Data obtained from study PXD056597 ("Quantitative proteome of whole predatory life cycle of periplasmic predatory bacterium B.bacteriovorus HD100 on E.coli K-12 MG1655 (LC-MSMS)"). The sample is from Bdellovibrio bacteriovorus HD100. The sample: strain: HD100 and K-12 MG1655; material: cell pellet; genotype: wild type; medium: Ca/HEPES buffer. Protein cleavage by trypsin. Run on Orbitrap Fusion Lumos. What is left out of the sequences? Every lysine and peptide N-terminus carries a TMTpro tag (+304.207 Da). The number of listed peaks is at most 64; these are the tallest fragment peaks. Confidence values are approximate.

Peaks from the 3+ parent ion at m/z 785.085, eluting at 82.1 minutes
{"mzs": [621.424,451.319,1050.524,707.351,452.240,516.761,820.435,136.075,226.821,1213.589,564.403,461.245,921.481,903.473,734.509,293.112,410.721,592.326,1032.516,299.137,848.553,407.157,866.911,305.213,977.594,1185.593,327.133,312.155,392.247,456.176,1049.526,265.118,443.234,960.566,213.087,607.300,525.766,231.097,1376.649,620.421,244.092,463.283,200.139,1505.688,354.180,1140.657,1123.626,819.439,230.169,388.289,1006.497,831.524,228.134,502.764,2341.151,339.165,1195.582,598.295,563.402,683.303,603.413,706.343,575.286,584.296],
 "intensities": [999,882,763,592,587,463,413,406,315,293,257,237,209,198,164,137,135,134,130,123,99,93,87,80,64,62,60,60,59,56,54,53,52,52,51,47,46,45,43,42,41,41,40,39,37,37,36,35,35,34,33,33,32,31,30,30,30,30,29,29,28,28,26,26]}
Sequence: SAEDLTEYYENLGIK
Probability correct: 99%
Mods: only the fixed ones
Elemental formula: C93[13C]14H167N19[15N]4O35
Calculated mass: 2352.2346 Da
Backbone bonds with an ion: 14 of 14
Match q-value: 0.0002
Source protein: UvrABC system protein B (uvrB, Q6MKS1)
Protein's organism: Bdellovibrio bacteriovorus
Measured neutral mass: 2352.233 Da
Ions assigned: 136.08 (Y immonium), 200.14 (int NL-CO), 213.09 (int TE-H2O), 228.13 (int NL), 231.10 (int TE), 244.09 (int EN), 265.12 (int EY-CO), 293.11 (int EY), 299.14 (int YY-CO), 305.21 (intact tag), 327.13 (int YY), 392.25 (b1), 407.16 (int YEN), 451.32 (y1), 456.18 (int EYY), 463.28 (b2), 564.40 (y2), 592.33 (b3), 603.41 (y3-H2O), 621.42 (y3), 707.35 (b4), 734.51 (y4), 820.44 (b5), 831.52 (y5-NH3), 848.55 (y5), 903.47 (b6-H2O), 921.48 (b6), 960.57 (y6-NH3), 977.59 (y6), 1032.52 (b7-H2O), 1050.52 (b7), 1123.63 (y7-NH3), 1140.66 (y7), 1185.59 (a8), 1195.58 (b8-H2O), 1213.59 (b8), 1376.65 (b9), 1505.69 (b10)